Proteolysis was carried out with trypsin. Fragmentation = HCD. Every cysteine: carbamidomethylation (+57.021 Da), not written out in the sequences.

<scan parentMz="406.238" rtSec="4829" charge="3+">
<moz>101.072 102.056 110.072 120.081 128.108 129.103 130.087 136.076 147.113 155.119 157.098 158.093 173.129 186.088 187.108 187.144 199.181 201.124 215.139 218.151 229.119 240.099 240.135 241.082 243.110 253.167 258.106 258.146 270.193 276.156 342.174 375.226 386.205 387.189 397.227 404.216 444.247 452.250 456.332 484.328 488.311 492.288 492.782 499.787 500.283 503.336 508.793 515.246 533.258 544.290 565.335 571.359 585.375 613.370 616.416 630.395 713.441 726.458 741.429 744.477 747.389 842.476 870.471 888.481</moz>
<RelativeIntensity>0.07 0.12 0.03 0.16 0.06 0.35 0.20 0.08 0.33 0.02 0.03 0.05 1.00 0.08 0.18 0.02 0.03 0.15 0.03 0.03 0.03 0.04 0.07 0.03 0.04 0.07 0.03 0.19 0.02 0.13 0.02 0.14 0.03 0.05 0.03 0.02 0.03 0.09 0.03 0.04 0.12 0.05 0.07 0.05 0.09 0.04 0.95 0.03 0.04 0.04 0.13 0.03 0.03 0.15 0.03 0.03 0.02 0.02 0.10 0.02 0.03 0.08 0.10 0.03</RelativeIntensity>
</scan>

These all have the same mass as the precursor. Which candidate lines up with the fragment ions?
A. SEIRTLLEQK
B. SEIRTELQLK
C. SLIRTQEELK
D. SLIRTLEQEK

Result: D, SLIRTLEQEK. The b and y ions that match come to 3 for A, 2 for B, 7 for C and 10 for D.

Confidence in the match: near certain, 99%
Ions assigned: [(101.072, "imm(Q)"), (102.056, "imm(E)"), (129.103, "y1-H2O"), (130.087, "y1-NH3"), (147.113, "y1"), (173.129, "a2"), (187.144, "int TL-CO"), (201.124, "b2"), (215.139, "int TL"), (258.146, "y2-H2O"), (270.193, "int IR"), (276.156, "y2"), (386.205, "y3-H2O"), (387.189, "y3-NH3"), (404.216, "y3"), (452.250, "y7 2+"), (484.328, "int LIRT"), (499.787, "y8-H2O 2+"), (500.283, "y8-NH3 2+"), (508.793, "y8 2+"), (515.246, "y4-H2O"), (533.258, "y4"), (565.335, "y9 2+"), (571.359, "b5"), (747.389, "y6")]